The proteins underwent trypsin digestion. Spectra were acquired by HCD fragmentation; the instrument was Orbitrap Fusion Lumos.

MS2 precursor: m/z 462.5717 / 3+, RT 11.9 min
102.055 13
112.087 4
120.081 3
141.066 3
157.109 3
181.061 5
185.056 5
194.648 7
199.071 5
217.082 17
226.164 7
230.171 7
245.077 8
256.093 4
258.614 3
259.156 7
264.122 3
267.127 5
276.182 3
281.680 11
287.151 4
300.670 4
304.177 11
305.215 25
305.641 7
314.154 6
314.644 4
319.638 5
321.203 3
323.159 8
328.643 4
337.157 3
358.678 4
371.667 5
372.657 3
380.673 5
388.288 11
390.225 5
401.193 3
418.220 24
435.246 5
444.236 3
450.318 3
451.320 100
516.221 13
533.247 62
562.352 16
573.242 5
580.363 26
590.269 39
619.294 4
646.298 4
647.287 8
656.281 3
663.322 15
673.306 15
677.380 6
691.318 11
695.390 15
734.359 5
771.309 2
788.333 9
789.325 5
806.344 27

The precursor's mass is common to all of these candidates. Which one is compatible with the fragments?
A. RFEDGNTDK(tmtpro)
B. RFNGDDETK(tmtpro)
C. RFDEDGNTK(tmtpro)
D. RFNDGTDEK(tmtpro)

Which one? D, RFNDGTDEK(tmtpro).

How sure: 99%
Assignments:
ion	m/z
y1	451.32
b4	533.25
b5	590.27
b7	806.34
y2	580.36
cleaved tag	305.22
b3	418.22
TD internal	217.08
y2-18	562.35
b6-18	673.31
y3	695.39
a6	663.32
imm. E	102.06
b4-17	516.22
b2	304.18
y2-18(2+)	281.68
b6	691.32
b7-18	788.33
DE internal	245.08
y1(2+)	226.16
y3-18	677.38
b5-17	573.24
b4(2+)	267.13
TD-18 internal	199.07
a3	390.23
imm. R-17	112.09
b2-17	287.15
a2	276.18
b3-17	401.19
b6-18(2+)	337.16
imm. F	120.08
b4-17(2+)	258.61